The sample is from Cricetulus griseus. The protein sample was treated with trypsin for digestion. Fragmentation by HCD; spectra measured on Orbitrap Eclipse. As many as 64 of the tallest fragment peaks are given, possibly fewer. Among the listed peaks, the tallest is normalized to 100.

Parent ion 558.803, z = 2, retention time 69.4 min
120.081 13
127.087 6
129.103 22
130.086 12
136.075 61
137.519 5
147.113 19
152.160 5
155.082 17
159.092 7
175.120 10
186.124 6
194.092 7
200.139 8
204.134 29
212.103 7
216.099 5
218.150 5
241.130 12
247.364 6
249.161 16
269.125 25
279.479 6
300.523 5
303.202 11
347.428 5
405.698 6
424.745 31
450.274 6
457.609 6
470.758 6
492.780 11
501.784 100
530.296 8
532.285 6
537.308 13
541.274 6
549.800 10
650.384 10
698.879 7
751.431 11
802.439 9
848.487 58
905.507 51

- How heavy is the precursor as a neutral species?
  1115.591 Da, obtained as 2 × (m/z − 1.00728).

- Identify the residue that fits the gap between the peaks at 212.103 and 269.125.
  A residue mass of 57.021, that of glycine (G), matches the observed gap of 57.022.

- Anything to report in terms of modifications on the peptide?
  Negative.

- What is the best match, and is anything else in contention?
  GGPGPTLSFVGK 99%

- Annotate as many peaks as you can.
  120.08: imm. F | 127.09: internal GP-CO | 129.10: y_1-H2O | 130.09: y_1-NH3 | 147.11: y_1 | 155.08: internal GP | 186.12: y_2-H2O | 194.09: b_3-H2O | 204.13: y_2 | 212.10: b_3 | 241.13: a_4 | 269.13: b_4 | 303.20: y_3 | 424.75: y_8++ | 450.27: y_4 | 492.78: y_10-H2O++ | 501.78: y_10++ | 530.30: y_11++ | 537.31: y_5 | 549.80: prec-H2O++ | 650.38: y_6 | 751.43: y_7 | 848.49: y_8 | 905.51: y_9

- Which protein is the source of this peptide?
  Telomerase RNA component interacting RNase (Trir, A0A3L7HZL9), residues 104 to 115.

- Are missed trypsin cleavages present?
  Zero.

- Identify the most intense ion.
  mz=501.784; ion=y_10++; description=the last 10 residues (PGPTLSFVGK), charge 2+